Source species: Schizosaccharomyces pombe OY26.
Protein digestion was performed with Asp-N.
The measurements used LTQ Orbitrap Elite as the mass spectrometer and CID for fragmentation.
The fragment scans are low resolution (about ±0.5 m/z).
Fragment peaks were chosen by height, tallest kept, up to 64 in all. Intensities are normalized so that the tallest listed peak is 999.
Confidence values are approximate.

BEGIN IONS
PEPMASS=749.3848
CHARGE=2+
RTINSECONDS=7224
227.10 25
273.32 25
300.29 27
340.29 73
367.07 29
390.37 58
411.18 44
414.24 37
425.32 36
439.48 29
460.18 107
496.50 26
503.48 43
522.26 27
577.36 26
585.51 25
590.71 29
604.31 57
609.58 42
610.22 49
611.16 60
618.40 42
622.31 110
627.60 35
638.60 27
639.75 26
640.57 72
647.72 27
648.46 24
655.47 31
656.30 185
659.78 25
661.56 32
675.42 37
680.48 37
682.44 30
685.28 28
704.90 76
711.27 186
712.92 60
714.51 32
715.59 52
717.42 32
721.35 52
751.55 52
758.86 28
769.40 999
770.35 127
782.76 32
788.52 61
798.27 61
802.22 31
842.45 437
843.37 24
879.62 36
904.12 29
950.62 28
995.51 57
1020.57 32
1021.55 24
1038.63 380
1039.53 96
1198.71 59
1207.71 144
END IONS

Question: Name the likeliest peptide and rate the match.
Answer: DALC[Carbamidomethyl]PVLPELVGGSA, probability 99%

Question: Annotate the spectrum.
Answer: b3+ = 300.29 | b4+ = 460.18 | b6+ = 656.30 | y8-H2O+ = 711.27 | b7+ = 769.40 | b7+ M+1 = 770.35 | y9+ = 842.45 | y9+ M+1 = 843.37 | b9+ = 995.51 | y11-H2O+ = 1020.57 | y11-H2O+ M+1 = 1021.55 | y11+ = 1038.63 | y11+ M+1 = 1039.53 | y12+ = 1198.71 | b11+ = 1207.71

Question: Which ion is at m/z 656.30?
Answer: At m/z 656.30 the ion is b6+, which denotes the first 6 residues (DALCPV), charge 1+.

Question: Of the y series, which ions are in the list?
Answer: y9, y11 and y12.

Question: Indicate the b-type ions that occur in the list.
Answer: b3, b4, b6, b7, b9 and b11.